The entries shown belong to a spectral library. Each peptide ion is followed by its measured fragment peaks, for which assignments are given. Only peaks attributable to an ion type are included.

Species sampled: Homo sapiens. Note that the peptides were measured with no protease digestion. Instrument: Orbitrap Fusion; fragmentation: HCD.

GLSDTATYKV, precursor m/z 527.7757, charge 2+
84.081	20 immonium K-17,
86.096	75 immonium L/I,
118.086	8 y1,
136.076	100 immonium Y,
143.118	98 a2,
171.113	37 b2,
173.092	3 internal-TA,
203.067	4 internal-SD,
217.082	4 internal-DT,
246.181	20 y2,
258.145	5 b3,
286.104	6 internal-SDT-18,
292.166	9 internal-YK,
304.115	5 internal-SDT,
409.245	9 y3,
433.717	5 y8-18(2+),
442.722	6 y8(2+),
460.231	4 b9-18(2+),
469.235	20 b9(2+),
474.219	4 b5,
510.293	9 y4,
518.769	39 precursor-18(2+),
545.259	4 b6,
581.330	8 y5,
682.377	13 y6,
791.356	6 b8-18,
797.404	12 y7,
809.366	7 b8,
866.425	7 y8-18,
884.435	82 y8,
937.462	7 b9
ID confidence: firm, 99%

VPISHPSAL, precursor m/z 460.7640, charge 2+
86.096	29 immonium L/I,
110.071	34 immonium H,
132.102	19 y1,
157.097	8 internal-PS-28,
159.076	5 internal-SA,
167.081	8 internal-PS-18,
169.134	13 a2,
183.149	24 internal-PI-28,
185.092	14 internal-PS,
197.103	15 internal-SH-28,
197.129	15 b2,
203.139	10 y2,
211.144	6 internal-PI,
225.098	13 internal-SH,
235.119	10 internal-HP,
238.119	8 internal-PSA-18,
256.129	9 internal-PSA,
298.176	6 internal-PIS,
320.172	9 internal-ISH-18,
338.182	13 internal-ISH,
369.213	4 y4-18,
386.211	7 b8-18(2+),
387.224	42 y4,
395.217	8 b8(2+),
402.225	6 y8-18(2+),
411.230	100 y8(2+),
435.235	23 internal-PISH,
451.759	7 precursor-18(2+),
524.283	4 y5,
534.304	10 b5,
593.304	5 y6-18,
611.315	20 y6,
619.320	4 internal-PISHPS,
724.398	34 y7,
789.425	4 b8,
821.451	36 y8
ID confidence: firm, 99%

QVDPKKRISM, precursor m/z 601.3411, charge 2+
86.096	4 immonium L/I,
101.071	15 a1,
183.113	34 internal-IS-18,
200.139	22 a2,
201.124	4 internal-IS,
210.123	11 b2-18,
211.108	8 b2-17,
226.156	8 internal-PK,
228.134	8 b2,
325.151	22 b3-18,
326.134	11 b3-17,
343.162	11 b3,
430.263	71 y7(2+),
487.778	9 y8(2+),
506.277	8 y4,
510.352	6 internal-PKKR,
592.829	100 precursor-17(2+),
634.371	28 y5,
762.464	19 y6,
842.496	7 y7-17,
859.518	96 y7,
974.545	29 y8
ID confidence: firm, 99%

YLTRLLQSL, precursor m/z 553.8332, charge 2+
84.044	17 immonium Q-17,
86.096	100 immonium L/I,
101.071	14 immonium Q,
132.102	54 y1,
136.076	100 immonium Y,
201.124	7 y2-18,
219.134	65 y2,
249.160	49 a2,
277.155	22 b2,
329.182	13 y3-18,
347.193	15 y3,
444.769	11 b7(2+),
479.280	7 b8-18(2+),
488.286	21 b8(2+),
534.305	28 b4,
544.828	40 precursor-18(2+),
619.393	10 a5,
647.391	21 b5,
729.463	6 y6,
732.479	17 a6,
760.472	57 b6,
812.499	7 y7-18,
813.486	15 y7-17,
830.510	76 y7,
860.535	14 a7,
888.530	87 b7,
943.594	11 y8,
947.568	6 a8,
957.553	8 b8-18,
975.562	18 b8
ID confidence: firm, 99%